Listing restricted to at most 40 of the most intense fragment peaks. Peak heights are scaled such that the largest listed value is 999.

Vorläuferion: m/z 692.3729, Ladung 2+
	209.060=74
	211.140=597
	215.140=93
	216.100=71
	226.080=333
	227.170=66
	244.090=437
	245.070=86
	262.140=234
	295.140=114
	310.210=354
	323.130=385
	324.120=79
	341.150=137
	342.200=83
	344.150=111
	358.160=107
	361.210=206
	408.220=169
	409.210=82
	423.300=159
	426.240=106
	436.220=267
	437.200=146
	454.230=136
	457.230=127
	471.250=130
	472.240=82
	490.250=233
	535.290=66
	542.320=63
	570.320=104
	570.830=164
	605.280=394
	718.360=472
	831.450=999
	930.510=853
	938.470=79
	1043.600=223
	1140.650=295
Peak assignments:
262.14: y2+
361.21: y3+
490.25: y4+
605.28: y5+
718.36: y6+
831.45: y7+
930.51: y8+
1043.60: y9+
1140.65: y10+
570.83: y10++
244.09: b2+
341.15: b3+
454.23: b4+
472.24: y4-H2O+
226.08: b2-H2O+
323.13: b3-H2O+
324.12: b3-NH3+
436.22: b4-H2O+
437.20: b4-NH3+
535.29: b5-H2O+
216.10: a2+
310.21: internal PLV
342.20: internal LID
358.16: internal IDE
423.30: internal PLVL
457.23: internal IDEV
Peptide: ENPLVLIDEVDK
Reliability: almost certain
Mods: none; Bond coverage: 9 of 11; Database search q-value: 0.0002; Protein: Lon protease homolog, mitochondrial (Lonp1, Q924S5); Taxon: Rattus norvegicus; Measured neutral mass: 1382.731 Da; Peptide ends: one end was not made by the enzyme; Order not shown by the fragments: E1-N2, D11-K12

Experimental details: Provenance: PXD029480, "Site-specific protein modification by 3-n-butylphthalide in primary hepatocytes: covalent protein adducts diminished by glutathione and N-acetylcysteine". The biological source of the sample is Rattus norvegicus. The enzyme used for digestion was trypsin. Instrument = Q Exactive HF-X.